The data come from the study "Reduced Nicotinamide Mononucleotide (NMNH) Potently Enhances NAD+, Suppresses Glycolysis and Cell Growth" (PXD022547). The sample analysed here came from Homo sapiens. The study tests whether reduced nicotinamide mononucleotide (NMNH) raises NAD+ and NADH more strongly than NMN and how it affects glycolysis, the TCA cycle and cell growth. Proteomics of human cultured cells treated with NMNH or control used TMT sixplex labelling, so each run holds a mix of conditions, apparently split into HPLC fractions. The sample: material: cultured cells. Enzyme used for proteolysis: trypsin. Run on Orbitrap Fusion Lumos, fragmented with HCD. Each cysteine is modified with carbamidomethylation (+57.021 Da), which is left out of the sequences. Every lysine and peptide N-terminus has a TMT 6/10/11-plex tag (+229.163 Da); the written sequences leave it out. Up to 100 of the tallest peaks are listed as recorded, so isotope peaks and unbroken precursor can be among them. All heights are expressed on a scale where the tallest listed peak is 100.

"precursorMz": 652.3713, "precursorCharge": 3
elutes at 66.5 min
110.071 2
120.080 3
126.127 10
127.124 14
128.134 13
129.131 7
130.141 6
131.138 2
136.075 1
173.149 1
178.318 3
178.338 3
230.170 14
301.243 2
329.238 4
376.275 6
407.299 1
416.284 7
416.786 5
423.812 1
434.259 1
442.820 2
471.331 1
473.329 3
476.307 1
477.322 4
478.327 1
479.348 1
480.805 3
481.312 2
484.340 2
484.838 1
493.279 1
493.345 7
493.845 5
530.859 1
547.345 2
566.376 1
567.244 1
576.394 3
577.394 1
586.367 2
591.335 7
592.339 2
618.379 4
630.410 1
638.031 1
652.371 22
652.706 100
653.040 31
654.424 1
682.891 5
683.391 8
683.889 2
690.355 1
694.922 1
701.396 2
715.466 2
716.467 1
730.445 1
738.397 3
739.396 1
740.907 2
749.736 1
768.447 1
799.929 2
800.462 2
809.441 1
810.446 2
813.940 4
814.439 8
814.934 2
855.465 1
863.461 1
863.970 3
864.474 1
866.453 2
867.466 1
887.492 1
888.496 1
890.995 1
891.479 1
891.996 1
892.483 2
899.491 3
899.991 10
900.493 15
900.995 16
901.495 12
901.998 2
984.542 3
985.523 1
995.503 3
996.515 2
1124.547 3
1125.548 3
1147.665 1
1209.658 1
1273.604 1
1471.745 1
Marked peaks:
m/z 120.080: imm F
m/z 126.127: reporter
m/z 127.124: reporter
m/z 128.134: reporter
m/z 129.131: reporter
m/z 130.141: reporter
m/z 131.138: reporter
m/z 230.170: whole tag
m/z 301.243: a1
m/z 329.238: b1
m/z 376.275: y1
m/z 416.284: y5^2
m/z 416.786: y5^2 M+1
m/z 476.307: b2
m/z 477.322: y2
m/z 478.327: y2 M+1
m/z 480.805: y6^2
m/z 576.394: y3
m/z 577.394: y3 M+1
m/z 591.335: b3
m/z 592.339: b3 M+1
m/z 652.371: precursor^3
m/z 682.891: y10^2
m/z 683.391: y10^2 M+1
m/z 683.889: y10^2 M+2
m/z 690.355: b10^2
m/z 715.466: y4-NH3
m/z 716.467: y4-NH3 M+1
m/z 738.397: b4
m/z 739.396: b4 M+1
m/z 809.441: b5
m/z 813.940: y12^2
m/z 814.439: y12^2 M+1
m/z 814.934: y12^2 M+2
m/z 866.453: b6
m/z 995.503: b7
m/z 996.515: b7 M+1
m/z 1124.547: b8
m/z 1125.548: b8 M+1
Proposed sequence: VFDFAGEEVRVTK
Match probability: 99%
PTMs: only the fixed ones
Error: -0.5 ppm
Bond coverage: 11 of 12
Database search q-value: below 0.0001
Organism: Homo sapiens
Neutral mass: 1954.092 Da
Probable second peptide in the scan: KILATPPQEDAPSVDIANIR/4 at m/z 652.38, with y5 586.367, y6 701.396, y7 800.462, y8 887.492, y9 984.542